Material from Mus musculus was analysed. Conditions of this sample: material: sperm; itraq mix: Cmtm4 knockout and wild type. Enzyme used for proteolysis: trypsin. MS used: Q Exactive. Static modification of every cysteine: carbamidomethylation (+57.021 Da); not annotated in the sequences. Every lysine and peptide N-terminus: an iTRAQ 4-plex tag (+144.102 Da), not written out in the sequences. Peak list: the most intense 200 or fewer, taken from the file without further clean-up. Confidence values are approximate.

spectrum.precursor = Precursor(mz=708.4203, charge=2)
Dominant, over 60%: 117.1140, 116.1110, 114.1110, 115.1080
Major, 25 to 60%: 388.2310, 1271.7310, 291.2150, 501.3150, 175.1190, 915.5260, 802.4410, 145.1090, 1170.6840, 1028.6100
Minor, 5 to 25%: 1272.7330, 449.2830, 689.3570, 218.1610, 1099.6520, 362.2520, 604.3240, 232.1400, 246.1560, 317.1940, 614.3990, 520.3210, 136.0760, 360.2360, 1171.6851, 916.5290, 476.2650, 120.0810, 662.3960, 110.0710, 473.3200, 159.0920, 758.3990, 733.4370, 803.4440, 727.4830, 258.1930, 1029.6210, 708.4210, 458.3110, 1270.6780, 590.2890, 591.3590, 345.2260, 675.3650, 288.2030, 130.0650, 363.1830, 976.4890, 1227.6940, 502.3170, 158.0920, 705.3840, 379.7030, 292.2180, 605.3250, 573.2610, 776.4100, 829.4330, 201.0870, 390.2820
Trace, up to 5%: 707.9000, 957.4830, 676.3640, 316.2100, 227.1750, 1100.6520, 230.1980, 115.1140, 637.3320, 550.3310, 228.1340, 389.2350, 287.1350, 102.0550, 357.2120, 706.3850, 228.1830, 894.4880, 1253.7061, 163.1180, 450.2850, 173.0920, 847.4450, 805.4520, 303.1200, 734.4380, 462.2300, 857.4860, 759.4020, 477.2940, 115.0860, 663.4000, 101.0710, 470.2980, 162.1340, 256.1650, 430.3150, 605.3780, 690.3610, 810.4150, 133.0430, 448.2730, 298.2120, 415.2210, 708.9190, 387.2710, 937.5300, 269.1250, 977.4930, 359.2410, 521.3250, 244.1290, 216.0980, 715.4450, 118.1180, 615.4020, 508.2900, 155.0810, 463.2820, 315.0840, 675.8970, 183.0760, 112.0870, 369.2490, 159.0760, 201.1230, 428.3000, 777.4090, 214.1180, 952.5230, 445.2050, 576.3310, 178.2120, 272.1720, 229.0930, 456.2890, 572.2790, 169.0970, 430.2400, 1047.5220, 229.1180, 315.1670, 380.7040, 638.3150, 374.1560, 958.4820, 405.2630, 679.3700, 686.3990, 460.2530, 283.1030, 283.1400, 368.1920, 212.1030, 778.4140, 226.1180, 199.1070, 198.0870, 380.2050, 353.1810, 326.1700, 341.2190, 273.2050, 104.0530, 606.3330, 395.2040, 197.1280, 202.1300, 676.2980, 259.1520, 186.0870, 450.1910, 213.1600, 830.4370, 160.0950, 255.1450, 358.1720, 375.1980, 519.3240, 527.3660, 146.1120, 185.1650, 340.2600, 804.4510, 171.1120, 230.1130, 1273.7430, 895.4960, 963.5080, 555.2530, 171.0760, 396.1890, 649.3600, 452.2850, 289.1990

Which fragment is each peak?
175.1190 y1, 375.1980 y3, 462.2300 y4, 590.2890 y5, 689.3570 y6, 802.4410 y7, 915.5260 y8, 1028.6100 y9, 1099.6520 y10, 550.3310 y10(2+), 1170.6840 y11, 246.1560 b1, 317.1940 b2, 388.2310 b3, 501.3150 b4, 614.3990 b5, 727.4830 b6, 158.0920 y1-NH3, 287.1350 y2-NH3, 358.1720 y3-NH3, 445.2050 y4-NH3, 572.2790 y5-H2O, 573.2610 y5-NH3, 218.1610 a1, 289.1990 a2, 360.2360 a3, 473.3200 a4, 708.4210 parent(2+), 159.0760 internal SA, 173.0920 internal AE-CO, 183.0760 internal AE-H2O, 185.1650 internal LV-CO, 198.0870 internal QS-H2O, 201.0870 internal AE, 213.1600 internal LV, 216.0980 internal QS, 227.1750 internal LI, 228.1340 internal VQ, 256.1650 internal AAL, 298.2120 internal ALI, 315.1670 internal VQS, 340.2600 internal LIL, 341.2190 internal LVQ, 369.2490 internal AALI, 101.0710 imm. Q, 102.0550 imm. E, 112.0870 imm. R-NH3, 145.1090 cleaved tag, 114.1110 reporter ion, 115.1080 reporter ion, 115.1140 reporter ion, 116.1110 reporter ion, 117.1140 reporter ion, 118.1180 reporter ion 13C, 146.1120 cleaved tag 13C, 389.2350 b3 13C, 502.3170 b4 13C, 615.4020 b5 13C, 690.3610 y6 13C, 708.9190 parent(2+) 13C, 803.4440 y7 13C, 804.4510 y7 13C2, 916.5290 y8 13C, 1029.6210 y9 13C, 1100.6520 y10 13C, 1171.6851 y11 13C

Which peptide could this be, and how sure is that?
  TAALILVQSAER (near certain)

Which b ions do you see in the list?
b1, b2, b3, b4, b5 and b6.

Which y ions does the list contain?
y1, y3, y4, y5, y6, y7, y8, y9, y10 and y11.